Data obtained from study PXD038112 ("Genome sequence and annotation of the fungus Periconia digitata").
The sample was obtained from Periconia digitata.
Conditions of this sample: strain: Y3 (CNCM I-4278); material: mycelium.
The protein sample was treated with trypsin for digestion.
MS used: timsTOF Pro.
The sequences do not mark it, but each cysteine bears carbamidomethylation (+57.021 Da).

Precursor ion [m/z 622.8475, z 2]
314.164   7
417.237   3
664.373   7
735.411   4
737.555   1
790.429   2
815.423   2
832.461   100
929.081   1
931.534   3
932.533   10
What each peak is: 664.373 [y6]; 735.411 [y7]; 832.461 [y8]; 931.534 [y9]
Suggested sequence: (+42.01)-SALVPAGVYGLR
Reliability: very likely, 90%
Competing matches: n/a
Precursor mass error: -9.7 ppm | Intensity explained: 81% | Bond coverage: 4 of 11 | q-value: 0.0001 | Protein: peptidylprolyl isomerase (PDIGIT_LOCUS8617, A0A9W4UJS7) | Residues: 2-13 | Taxon: Periconia digitata | Precursor neutral mass: 1243.680 Da | Order taken from the database: S1-L3, G7-R12